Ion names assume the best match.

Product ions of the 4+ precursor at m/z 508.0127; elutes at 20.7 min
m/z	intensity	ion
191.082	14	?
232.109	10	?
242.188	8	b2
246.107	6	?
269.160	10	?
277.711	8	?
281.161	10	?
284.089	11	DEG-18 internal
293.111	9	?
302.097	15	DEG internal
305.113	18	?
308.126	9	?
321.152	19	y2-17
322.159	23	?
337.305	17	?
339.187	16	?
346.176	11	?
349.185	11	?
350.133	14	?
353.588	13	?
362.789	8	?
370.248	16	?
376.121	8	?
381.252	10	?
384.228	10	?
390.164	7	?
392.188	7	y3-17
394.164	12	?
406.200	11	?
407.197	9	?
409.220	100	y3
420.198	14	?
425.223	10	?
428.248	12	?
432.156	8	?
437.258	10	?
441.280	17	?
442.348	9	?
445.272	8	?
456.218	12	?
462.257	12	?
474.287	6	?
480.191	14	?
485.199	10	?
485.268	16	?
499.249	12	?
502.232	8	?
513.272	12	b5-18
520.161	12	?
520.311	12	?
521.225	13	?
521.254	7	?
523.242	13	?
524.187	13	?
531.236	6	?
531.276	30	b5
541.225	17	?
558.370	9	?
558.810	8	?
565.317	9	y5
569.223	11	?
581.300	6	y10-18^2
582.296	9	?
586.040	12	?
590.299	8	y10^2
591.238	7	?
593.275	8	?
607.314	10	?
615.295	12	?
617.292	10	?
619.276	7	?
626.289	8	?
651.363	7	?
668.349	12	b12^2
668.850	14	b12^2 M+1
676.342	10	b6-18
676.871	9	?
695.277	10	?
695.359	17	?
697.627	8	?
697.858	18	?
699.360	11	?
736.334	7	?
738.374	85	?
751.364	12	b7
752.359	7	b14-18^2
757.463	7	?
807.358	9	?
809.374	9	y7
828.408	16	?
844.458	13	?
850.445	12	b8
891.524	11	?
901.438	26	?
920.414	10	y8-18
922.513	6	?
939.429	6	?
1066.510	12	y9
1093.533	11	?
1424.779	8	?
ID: KLSSDYGVLKEDEGVAYR, probability 0.99
PTMs: none
Chemical formula: C89H141N23O31
Error: +2.6 ppm
Intensity explained: 25%
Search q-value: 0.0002
Neutral mass: 2028.022 Da
Order taken from the database: K1-L2, S3-D5, Y6-G7, K10-E11, G14-V15, A16-R18

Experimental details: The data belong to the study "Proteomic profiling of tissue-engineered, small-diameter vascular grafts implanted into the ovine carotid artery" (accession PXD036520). Source species: Ovis aries. The enzyme used for digestion was trypsin. The spectra were recorded on timsTOF Pro.